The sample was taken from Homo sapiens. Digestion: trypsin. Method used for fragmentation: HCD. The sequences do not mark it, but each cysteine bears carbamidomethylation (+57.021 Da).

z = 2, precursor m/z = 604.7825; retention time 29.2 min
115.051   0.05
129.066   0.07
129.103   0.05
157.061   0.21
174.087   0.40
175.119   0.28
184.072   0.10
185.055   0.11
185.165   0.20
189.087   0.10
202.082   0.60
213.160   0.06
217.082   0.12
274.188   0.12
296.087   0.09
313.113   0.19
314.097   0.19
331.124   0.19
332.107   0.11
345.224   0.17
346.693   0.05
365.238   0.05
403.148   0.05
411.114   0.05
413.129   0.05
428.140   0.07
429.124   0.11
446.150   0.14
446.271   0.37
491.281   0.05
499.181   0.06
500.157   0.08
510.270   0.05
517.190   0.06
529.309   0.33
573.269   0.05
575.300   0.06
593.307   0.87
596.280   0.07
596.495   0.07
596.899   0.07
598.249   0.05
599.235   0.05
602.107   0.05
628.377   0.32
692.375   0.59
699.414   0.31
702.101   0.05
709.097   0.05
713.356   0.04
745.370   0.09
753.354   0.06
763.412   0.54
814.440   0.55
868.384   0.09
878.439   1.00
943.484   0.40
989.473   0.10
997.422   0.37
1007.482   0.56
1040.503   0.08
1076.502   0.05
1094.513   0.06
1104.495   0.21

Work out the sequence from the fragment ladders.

The precursor at m/z 604.7825, charge 2+, has a neutral mass of 1207.550 Da.

y series, read from the C-terminus, beginning at water plus a proton (19.018):
y1 175.119: +156.101 = R
y2 274.188: +99.069 = V
y3 345.224: +71.036 = A
y4 446.271: +101.047 = T
y5 593.307: +147.036 = M(+15.99)
y6 692.375: +99.068 = V
y7 763.412: +71.037 = A
y8 878.439: +115.027 = D
y9 1007.482: +129.043 = E
y10 1094.513: +87.031 = S
What remains between the final y ion and the whole peptide (MH+)? 114.04 = N

b series, read from the N-terminus, beginning at a proton (1.007):
b2 202.082: +201.075 = a gap that may be N + S (this step gives no order)
b3 331.124: +129.042 = E
b4 446.150: +115.026 = D
b5 517.190: +71.040 = A

We match the spectrum to NSEDAVM(+15.99)TAVR, calculated mass 1207.550 Da.

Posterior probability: 0.99
Annotated peaks: a2 = 174.087 | y1 = 175.119 | b2-H2O = 184.072 | b2-NH3 = 185.055 | internal SE-CO = 189.087 | b2 = 202.082 | internal SE = 217.082 | y2 = 274.188 | b3-H2O = 313.113 | b3-NH3 = 314.097 | b3 = 331.124 | internal SED = 332.107 | y3 = 345.224 | y6 2+ = 346.693 | internal SEDA = 403.148 | b4-H2O = 428.140 | b4-NH3 = 429.124 | b4 = 446.150 | y4 = 446.271 | b5-H2O = 499.181 | b5-NH3 = 500.157 | b5 = 517.190 | y5-CH4SO = 529.309 | y5-H2O = 575.300 | y5 = 593.307 | b6-H2O = 598.249 | b6-NH3 = 599.235 | y6-CH4SO = 628.377 | y6 = 692.375 | y7-CH4SO = 699.414 | y7 = 763.412 | y8-CH4SO = 814.440 | y8 = 878.439 | y9-CH4SO = 943.484 | y9-H2O = 989.473 | y9 = 1007.482 | y10-H2O = 1076.502 | y10 = 1094.513